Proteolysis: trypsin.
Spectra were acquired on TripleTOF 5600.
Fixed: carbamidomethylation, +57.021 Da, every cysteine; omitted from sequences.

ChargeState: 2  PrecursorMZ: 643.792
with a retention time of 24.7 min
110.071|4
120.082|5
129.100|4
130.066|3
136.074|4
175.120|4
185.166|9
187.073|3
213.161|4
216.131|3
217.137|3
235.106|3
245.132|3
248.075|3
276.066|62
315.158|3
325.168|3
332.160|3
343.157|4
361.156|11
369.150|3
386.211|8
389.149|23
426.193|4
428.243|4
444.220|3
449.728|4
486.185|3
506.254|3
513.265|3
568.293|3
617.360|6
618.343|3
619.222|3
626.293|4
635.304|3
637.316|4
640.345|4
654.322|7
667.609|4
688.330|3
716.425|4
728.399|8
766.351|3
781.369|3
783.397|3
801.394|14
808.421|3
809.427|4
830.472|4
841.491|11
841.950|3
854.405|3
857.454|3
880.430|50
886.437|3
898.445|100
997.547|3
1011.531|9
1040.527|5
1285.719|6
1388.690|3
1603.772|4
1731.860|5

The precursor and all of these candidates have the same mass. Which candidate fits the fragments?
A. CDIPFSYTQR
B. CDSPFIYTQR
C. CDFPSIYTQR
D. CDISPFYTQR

A; CDIPFSYTQR. Matching b and y ions: 8 for A, 3 for B, 3 for C and 6 for D.

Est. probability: 99%
Explained peaks:
175.120 y1+
654.322 y5+
801.394 y6+
898.445 y7+
449.728 y7++
1011.531 y8+
276.066 b2+
389.149 b3+
880.430 y7-H2O+
361.156 a3+
217.137 int(PF-CO)
235.106 int(FS)
245.132 int(PF)
332.160 int(PFS)
120.082 imm F
136.074 imm Y